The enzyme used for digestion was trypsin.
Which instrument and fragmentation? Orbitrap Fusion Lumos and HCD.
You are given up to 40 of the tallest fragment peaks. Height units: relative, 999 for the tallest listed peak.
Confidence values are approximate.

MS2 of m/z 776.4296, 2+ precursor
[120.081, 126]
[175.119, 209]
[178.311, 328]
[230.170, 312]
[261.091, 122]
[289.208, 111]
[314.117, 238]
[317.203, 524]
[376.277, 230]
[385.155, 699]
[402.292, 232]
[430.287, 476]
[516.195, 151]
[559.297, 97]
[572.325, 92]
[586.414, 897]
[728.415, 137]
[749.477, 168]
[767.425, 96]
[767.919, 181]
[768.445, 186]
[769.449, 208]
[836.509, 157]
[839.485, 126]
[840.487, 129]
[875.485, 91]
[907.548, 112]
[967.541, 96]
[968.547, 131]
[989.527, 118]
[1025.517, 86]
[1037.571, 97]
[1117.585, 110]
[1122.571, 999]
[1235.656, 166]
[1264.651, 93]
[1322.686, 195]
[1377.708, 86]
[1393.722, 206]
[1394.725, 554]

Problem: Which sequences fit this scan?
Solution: [+229.1629]-SLPSNFNQFIR
P(correct): 99%

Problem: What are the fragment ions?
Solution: 120.081 = Imm-F | 175.119 = y1 | 230.170 = cleaved tag | 289.208 = a1 | 317.203 = b1 | 402.292 = a2 | 430.287 = b2 | 728.415 = b5 | 767.425 = precursor-H2O^2 | 767.919 = precursor-NH3^2 | 875.485 = b6 | 989.527 = b7 | 1025.517 = y8 | 1117.585 = b8 | 1122.571 = y9 | 1235.656 = y10 | 1264.651 = b9

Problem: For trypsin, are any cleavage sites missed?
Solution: Count: 0.

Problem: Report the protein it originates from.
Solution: Glutathione gamma-glutamylcysteinyltransferase 1 (PCS1, Q9S7Z3), residues 269 to 279 (not unique: other genes encoding it, 1).

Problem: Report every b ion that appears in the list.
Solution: b1, b2, b5, b6, b7, b8 and b9.

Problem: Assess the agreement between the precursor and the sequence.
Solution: Since the calculated m/z is 776.4277, the error works out to +2.5 ppm.